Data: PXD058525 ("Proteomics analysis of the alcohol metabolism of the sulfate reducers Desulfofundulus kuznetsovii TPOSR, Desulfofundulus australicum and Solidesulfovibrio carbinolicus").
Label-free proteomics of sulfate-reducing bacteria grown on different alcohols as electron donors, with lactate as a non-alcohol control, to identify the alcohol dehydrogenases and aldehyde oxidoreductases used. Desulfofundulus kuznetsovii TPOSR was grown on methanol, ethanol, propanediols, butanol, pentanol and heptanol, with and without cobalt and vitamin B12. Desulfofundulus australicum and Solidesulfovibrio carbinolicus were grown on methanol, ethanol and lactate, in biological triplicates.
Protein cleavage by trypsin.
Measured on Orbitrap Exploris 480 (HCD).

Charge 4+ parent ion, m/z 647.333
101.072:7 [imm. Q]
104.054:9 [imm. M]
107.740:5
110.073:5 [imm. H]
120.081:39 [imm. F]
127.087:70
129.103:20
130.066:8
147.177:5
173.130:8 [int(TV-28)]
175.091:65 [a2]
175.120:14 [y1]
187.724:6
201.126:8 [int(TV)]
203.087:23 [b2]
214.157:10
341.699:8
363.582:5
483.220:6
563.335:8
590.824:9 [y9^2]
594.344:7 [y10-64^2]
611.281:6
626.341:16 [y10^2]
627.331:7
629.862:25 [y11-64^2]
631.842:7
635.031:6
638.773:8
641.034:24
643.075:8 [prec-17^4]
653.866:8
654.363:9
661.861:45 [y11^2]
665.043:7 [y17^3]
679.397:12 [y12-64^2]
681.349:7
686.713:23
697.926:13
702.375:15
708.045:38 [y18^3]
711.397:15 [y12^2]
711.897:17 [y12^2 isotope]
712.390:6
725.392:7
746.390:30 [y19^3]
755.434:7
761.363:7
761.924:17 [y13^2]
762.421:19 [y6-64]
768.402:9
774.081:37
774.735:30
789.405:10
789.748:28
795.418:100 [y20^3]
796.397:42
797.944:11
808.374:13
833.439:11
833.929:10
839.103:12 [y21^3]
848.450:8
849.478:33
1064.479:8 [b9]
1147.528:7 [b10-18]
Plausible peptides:
* AMFDERGWATVAALQLRNPM[+15.9949]HR (90%)
Modifications: oxidation on M20
Calculated monoisotopic mass: 2585.2744 Da
Backbone bonds with an ion: 11 of 21
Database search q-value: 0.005